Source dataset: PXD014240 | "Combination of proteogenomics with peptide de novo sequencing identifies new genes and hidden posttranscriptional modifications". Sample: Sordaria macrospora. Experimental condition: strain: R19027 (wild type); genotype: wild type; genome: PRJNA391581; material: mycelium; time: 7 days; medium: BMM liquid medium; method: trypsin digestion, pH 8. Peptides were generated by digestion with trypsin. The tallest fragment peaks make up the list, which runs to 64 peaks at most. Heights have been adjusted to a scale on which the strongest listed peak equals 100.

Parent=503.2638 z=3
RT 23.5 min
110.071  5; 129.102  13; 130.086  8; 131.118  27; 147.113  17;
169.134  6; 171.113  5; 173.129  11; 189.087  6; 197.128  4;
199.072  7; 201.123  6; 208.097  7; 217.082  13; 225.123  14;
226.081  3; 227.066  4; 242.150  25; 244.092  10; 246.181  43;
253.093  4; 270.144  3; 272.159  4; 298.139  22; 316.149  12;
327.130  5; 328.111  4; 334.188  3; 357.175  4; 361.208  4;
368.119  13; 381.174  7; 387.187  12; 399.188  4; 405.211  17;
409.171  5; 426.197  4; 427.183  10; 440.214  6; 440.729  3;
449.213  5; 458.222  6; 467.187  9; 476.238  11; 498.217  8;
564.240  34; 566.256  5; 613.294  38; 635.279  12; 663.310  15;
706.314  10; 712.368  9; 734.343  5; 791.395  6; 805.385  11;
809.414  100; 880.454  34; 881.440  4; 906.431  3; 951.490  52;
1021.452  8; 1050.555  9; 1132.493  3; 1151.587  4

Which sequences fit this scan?
IQDTVAAPVHDDVK
Certainty: 99%
Also possible: nothing close

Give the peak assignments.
[(147.11, "y1"), (246.18, "y2"), (361.21, "y3"), (476.24, "y4"), (613.29, "y5"), (712.37, "y6"), (809.41, "y7"), (405.21, "y7++"), (880.45, "y8"), (440.73, "y8++"), (951.49, "y9"), (1050.56, "y10"), (242.15, "b2"), (357.18, "b3"), (458.22, "b4"), (129.10, "y1-H2O"), (130.09, "y1-NH3"), (791.40, "y7-H2O"), (225.12, "b2-NH3"), (440.21, "b4-H2O"), (169.13, "internal PV-CO"), (171.11, "internal VA"), (173.13, "internal TV-CO"), (189.09, "internal DT-CO"), (197.13, "internal PV"), (199.07, "internal DT-H2O"), (201.12, "internal TV"), (217.08, "internal DT"), (244.09, "internal QD"), (253.09, "internal HD"), (272.16, "internal TVA"), (298.14, "internal DTV-H2O"), (316.15, "internal DTV"), (334.19, "internal PVH"), (368.12, "internal HDD"), (387.19, "internal DTVA"), (449.21, "internal PVHD"), (467.19, "internal VHDD"), (564.24, "internal PVHDD"), (663.31, "internal PVHDDV"), (110.07, "Imm-H")]

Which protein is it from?
Uncharacterized protein (SMACR_03978, A0A8S9A0S3), residues 894 to 907.

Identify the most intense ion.
The ion observed at m/z 809.414 is y7. It represents the last 7 residues (PVHDDVK), charge 1+.

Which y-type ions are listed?
y1, y2, y3, y4, y5, y6, y7, y8, y9 and y10.

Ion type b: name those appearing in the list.
b2, b3 and b4.